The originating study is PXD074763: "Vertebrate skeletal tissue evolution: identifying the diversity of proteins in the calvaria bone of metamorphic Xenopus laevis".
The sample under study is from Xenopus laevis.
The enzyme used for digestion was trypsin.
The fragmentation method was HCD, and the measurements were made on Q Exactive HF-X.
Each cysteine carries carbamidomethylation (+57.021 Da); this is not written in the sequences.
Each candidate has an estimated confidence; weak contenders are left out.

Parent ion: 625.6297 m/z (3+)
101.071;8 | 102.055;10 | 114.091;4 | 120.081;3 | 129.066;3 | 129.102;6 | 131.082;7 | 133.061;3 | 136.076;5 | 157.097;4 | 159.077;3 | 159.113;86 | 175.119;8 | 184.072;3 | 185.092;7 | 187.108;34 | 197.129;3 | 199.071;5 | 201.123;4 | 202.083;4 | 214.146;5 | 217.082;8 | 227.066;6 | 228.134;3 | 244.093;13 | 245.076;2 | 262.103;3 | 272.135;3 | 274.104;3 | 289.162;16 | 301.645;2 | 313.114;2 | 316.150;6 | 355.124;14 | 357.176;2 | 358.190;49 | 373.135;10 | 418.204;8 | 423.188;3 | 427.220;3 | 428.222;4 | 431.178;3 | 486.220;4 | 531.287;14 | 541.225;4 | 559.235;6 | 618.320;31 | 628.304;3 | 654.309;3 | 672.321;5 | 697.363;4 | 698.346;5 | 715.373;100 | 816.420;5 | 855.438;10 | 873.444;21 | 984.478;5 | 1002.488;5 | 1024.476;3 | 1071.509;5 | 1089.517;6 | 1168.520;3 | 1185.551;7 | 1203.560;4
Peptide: SVEDQLNSEGTPSLENR
Confidence: 0.99
Monoisotopic mass: 1873.8654 Da; Precursor neutral mass: 1873.867 Da; Residues the ladder does not order: S1-V2
Fragment matches: {"101.07": "Imm-Q", "102.06": "Imm-E", "131.08": "GT-CO internal", "157.10": "PS-CO internal", "159.08": "GT internal", "159.11": "a2", "175.12": "y1", "184.07": "NS-H2O internal", "185.09": "PS internal", "187.11": "b2", "199.07": "SE-H2O internal", "201.12": "SL internal", "202.08": "NS internal", "217.08": "SE internal", "227.07": "ED-H2O internal", "228.13": "LN internal", "244.09": "DQ internal", "245.08": "ED internal", "272.14": "y2-NH3", "274.10": "SEG internal", "289.16": "y2", "316.15": "b3", "355.12": "EDQ-H2O internal", "357.18": "DQL internal", "358.19": "y6²⁺", "373.14": "EDQ internal", "418.20": "y3", "427.22": "PSLE internal", "428.22": "y8-H2O²⁺", "431.18": "b4", "486.22": "EDQL internal", "531.29": "y4", "541.23": "b5-H2O", "559.24": "b5", "618.32": "y5", "654.31": "b6-H2O", "672.32": "b6", "697.36": "y6-H2O", "698.35": "y6-NH3", "715.37": "y6", "816.42": "y7", "855.44": "y8-H2O", "873.44": "y8", "984.48": "y9-H2O", "1002.49": "y9", "1071.51": "y10-H2O", "1089.52": "y10", "1185.55": "y11-H2O", "1203.56": "y11"}